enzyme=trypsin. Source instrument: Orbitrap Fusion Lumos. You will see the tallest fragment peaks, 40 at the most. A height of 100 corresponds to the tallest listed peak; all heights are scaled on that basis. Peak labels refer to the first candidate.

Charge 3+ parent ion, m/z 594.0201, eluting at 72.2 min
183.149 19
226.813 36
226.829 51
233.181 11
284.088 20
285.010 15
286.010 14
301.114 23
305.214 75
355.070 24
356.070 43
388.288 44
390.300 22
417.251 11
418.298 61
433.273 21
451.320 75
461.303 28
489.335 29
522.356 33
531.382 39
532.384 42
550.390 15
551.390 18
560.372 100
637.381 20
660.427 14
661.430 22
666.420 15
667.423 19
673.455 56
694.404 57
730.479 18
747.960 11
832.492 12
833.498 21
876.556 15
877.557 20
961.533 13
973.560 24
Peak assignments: b3 = 560.372 | intact tag = 305.214 | y1 = 451.320 | b1 = 418.298 | y4 = 694.404 | b4 = 673.455 | y2 = 522.356 | b2 = 489.335 | b7 = 973.560 | internal GQD = 301.114 | a1 = 390.300 | y3 = 637.381 | b5 = 730.479
Best candidate: [TMTpro]-IAAIGQDLGDAK[TMTpro]
How sure: very strong, 99%
Modifications: a TMTpro tag on the N-terminus and a TMTpro tag on K12
Matched intensity: 49%
Bonds covered: 10 of 11
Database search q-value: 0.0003